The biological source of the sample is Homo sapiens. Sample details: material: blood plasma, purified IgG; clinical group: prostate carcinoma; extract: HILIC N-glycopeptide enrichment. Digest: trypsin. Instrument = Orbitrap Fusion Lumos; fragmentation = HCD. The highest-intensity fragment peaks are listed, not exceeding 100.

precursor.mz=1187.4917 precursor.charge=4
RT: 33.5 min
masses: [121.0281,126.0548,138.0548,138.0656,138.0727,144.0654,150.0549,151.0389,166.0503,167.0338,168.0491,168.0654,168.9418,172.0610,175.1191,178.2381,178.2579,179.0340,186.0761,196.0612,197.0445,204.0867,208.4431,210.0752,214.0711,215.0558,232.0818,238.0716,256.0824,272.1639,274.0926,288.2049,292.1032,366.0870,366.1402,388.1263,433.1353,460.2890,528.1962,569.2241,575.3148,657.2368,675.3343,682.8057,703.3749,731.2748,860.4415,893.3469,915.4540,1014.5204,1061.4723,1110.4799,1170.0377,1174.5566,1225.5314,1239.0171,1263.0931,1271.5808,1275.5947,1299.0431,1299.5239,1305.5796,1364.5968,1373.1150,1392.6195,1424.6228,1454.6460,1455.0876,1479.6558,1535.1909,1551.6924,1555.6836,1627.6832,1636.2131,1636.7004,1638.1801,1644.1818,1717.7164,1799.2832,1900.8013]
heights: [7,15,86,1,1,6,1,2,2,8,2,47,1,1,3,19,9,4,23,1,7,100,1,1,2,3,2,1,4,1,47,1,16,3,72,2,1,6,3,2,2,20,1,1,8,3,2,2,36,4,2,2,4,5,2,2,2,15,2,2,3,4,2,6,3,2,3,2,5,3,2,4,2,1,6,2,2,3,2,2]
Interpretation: GLTFQQN[Glycan:HexNAc5Hex5NeuAc2]ASSMC[Carbamidomethyl]VPDQDTAIR
Certainty: 0.90
Alternatives: none
Chemical formula: C188H304N36O101S2; Error: +3.7 ppm; Intensity explained: 78%; Bond coverage: 13 of 20; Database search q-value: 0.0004; Order not shown by the fragments: G1-T3, F4-Q6, N7-A8, P14-D15, T18-A19
Fragment matches: 204.0867: HexNAc, 138.0548: HexNAc fragment, 366.1402: HexHexNAc, 168.0654: HexNAc-2H2O, 274.0926: NeuAc-H2O, 915.4540: y8, 186.0761: HexNAc-H2O, 657.2368: HexHexNAcNeuAc, 292.1032: NeuAc, 1271.5808: Y1++, 703.3749: y6, 1373.1150: Y2++, 1636.7004: b15, 460.2890: y4, 144.0654: HexNAc fragment, 1479.6558: y13, 1174.5566: y10, 1014.5204: y9, 1305.5796: y11, 1170.0377: Y0++, 175.1191: y1, 528.1962: Hex2HexNAc, 1392.6195: y12, 1535.1909: Y4++, 860.4415: b8, 1424.6228: b13, 575.3148: y5, 675.3343: b6, 272.1639: b3, 288.2049: y2